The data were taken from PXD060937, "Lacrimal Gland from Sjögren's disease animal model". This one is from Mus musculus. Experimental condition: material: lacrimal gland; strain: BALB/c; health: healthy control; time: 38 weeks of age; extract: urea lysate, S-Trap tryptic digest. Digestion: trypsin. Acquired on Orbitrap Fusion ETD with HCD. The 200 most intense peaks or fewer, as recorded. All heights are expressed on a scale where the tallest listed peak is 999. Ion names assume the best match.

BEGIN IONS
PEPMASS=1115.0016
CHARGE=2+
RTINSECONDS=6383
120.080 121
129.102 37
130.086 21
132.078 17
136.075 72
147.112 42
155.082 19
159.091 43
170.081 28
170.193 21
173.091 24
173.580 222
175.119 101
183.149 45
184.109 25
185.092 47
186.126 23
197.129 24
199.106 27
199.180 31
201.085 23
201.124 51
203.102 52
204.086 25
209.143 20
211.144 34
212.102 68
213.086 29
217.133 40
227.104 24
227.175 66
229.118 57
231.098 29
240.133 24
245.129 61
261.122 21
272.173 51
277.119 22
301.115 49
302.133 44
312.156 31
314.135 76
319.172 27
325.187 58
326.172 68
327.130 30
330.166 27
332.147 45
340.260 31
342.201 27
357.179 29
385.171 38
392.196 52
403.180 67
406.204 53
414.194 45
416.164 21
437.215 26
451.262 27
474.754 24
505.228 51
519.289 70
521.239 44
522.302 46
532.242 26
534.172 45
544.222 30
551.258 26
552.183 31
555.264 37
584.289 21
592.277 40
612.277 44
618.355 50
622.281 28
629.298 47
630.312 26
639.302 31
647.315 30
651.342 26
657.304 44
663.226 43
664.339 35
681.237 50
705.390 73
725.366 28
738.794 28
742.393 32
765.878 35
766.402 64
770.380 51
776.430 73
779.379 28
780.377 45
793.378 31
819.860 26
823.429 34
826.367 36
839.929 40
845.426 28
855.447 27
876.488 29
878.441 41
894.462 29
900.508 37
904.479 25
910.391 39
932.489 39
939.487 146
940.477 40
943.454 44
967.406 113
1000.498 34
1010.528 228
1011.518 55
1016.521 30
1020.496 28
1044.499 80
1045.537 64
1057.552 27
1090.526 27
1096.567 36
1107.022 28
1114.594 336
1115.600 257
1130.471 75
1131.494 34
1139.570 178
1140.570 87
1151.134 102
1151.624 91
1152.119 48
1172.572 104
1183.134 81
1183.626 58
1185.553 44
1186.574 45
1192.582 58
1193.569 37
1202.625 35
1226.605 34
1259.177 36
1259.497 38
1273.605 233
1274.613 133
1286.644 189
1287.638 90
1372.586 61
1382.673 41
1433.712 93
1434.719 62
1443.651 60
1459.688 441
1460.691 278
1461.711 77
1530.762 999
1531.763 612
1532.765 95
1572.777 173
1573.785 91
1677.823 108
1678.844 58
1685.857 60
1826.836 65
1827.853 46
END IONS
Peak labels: 175.119 y1 +R | 319.172 y3 +GS | 406.204 y4 +S | 519.289 y5 +L | 618.355 y6 +V | 705.390 y7 +S | 776.430 y8 +A | 939.487 y9 +Y | 1010.528 y10 +A | 1139.570 y11 +E | 1286.644 y12 +F | 1433.712 y13 +F | 1530.762 y14 +P | 765.878 y14 2+ | 1677.823 y15 +F | 1826.836 y16 +C(+45.99) | 203.102 b2 +TT | 332.147 b3 +E | 403.180 b4 +A | 552.183 b5 +C(+45.99) | 245.129 y2-NH3 | 185.092 b2-H2O | 314.135 b3-H2O | 385.171 b4-H2O | 534.172 b5-H2O | 681.237 b6-H2O | 173.091 internal EA-CO | 201.085 internal EA | 201.124 internal LS | 213.086 internal TE-H2O | 231.098 internal TE | 277.119 internal FE | 302.133 internal TEA | 392.196 internal FPF | 521.239 internal PFFE | 592.277 internal PFFEA | 120.080 imm. F | 136.075 imm. Y | 1140.570 y11 M+1 | 1287.638 y12 M+1 | 1434.719 y13 M+1 | 1531.763 y14 M+1 | 1532.765 y14 M+2 | 1827.853 y16 M+1
First choice: TTEAC(+45.99)FPFFEAYASVLSGSR
Confidence: confident
Mods: methylthio (MMTS) blocking on C5
Formula: C100H145N23O31S2
Error: -1.4 ppm
Share of listed intensity explained: 40%
Cleavages seen: 17 of 19
Source protein: ABPBG7 (Scgb2b7, D3YYY1)
Organism: Mus musculus